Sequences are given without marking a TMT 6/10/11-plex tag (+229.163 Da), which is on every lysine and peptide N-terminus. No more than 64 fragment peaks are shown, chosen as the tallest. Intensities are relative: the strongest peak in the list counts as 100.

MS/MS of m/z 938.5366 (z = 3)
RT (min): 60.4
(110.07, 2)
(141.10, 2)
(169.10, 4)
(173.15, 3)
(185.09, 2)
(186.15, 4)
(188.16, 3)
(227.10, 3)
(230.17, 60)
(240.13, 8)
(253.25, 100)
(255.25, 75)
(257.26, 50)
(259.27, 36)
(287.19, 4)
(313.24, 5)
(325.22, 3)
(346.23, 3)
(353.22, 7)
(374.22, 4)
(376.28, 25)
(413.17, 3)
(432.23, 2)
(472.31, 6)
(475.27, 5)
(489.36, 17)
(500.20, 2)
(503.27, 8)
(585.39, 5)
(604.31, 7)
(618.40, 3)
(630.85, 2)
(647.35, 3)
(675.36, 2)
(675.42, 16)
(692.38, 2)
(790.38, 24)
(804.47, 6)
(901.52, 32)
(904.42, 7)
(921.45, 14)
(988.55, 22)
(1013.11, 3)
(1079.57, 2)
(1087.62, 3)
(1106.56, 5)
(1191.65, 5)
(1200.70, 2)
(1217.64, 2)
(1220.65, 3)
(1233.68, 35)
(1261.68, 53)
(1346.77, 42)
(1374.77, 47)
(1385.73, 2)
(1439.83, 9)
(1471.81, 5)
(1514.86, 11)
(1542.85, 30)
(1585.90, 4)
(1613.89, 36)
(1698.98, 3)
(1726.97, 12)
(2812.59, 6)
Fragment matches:
y1: 376.28
y2: 489.36
y3: 618.40
y4: 675.42
y5: 804.47
y6: 901.52
y7: 988.55
y8: 1087.62
y9: 1200.70
y12: 1439.83
b1: 287.19
b2: 374.22
b3: 503.27
b4: 604.31
b5: 675.36
b6: 790.38
b7: 904.42
b8: 1261.68
b9: 1374.77
b10: 1471.81
b11: 1542.85
b12: 1613.89
b13: 1726.97
a2: 346.23
a3: 475.27
a5: 647.35
a8: 1233.68
a9: 1346.77
a11: 1514.86
a12: 1585.90
a13: 1698.98
internal PA-CO: 141.10
internal PA: 169.10
internal SP: 185.09
internal PE: 227.10
internal PAA: 240.13
internal LPAA: 353.22
internal PEGE: 413.17
internal NK: 472.31
internal NKL: 585.39
whole tag: 230.17
ID: GSETADNKLPAALVSPEGELK (0.99)
Molecular formula: C115[13C]12H212N27[15N]3O40
Theoretical neutral mass: 2812.5791 Da
Intensity explained: 64%
Bonds covered: 20 of 20
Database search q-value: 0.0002
Precursor neutral mass: 2812.588 Da
Residues whose order the peaks leave open: none

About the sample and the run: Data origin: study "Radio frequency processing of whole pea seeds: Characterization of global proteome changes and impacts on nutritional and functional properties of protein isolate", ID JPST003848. The sample material stems from Lathyrus oleraceus subsp. oleraceus. Digestion protease: trypsin. MS/MS acquired on Q Exactive.